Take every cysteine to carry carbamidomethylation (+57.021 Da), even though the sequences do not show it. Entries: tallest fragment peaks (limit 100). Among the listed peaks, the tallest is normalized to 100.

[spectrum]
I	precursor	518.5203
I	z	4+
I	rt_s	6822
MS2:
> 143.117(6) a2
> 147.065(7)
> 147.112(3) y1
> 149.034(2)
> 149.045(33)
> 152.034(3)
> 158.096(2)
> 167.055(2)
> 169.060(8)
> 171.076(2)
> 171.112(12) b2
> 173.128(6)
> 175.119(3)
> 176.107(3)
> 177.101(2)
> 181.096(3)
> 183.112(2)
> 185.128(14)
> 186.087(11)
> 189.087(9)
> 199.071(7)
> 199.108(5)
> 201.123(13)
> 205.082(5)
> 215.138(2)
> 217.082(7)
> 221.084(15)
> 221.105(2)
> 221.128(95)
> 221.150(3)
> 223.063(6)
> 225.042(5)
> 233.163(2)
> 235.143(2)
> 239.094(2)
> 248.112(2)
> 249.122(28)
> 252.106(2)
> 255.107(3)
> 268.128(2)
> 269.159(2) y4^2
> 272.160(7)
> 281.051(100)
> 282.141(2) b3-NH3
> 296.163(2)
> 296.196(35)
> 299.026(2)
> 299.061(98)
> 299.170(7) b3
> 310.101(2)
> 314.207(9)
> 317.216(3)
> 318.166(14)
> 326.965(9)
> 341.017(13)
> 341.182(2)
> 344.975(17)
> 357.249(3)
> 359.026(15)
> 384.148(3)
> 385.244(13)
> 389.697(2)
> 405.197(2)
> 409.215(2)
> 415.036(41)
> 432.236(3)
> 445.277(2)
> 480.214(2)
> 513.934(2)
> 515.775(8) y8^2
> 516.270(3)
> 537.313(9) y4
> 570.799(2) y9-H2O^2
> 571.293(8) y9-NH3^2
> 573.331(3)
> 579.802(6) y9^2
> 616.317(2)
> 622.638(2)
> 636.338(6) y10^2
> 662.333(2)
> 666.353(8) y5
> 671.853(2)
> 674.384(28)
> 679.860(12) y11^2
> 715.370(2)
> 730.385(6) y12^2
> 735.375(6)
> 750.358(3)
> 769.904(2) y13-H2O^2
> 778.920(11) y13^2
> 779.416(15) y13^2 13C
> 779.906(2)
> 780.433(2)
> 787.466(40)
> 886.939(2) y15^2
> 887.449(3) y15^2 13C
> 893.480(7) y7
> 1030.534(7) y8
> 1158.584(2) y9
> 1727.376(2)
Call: LGQSEPTSLQHNLEAYRK (prob. 90%)
Formula: C89H143N27O30
Intensity explained: 15%
Backbone bonds with an ion: 12 of 17
Measured neutral mass: 2070.052 Da
Probable second peptide in the scan: TFITQQGIK, charge 2, m/z 518.30; its peaks: 249.122 b2 | 317.216 y3 | 445.277 y4 | 573.331 y5 | 674.384 y6 | 787.466 y7

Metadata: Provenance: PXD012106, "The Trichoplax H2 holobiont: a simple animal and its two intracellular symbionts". The material is from Trichoplax sp. H2. Sample details: material: whole animals. Digestion enzyme: trypsin. Spectra from Q Exactive, fragmentation method HCD.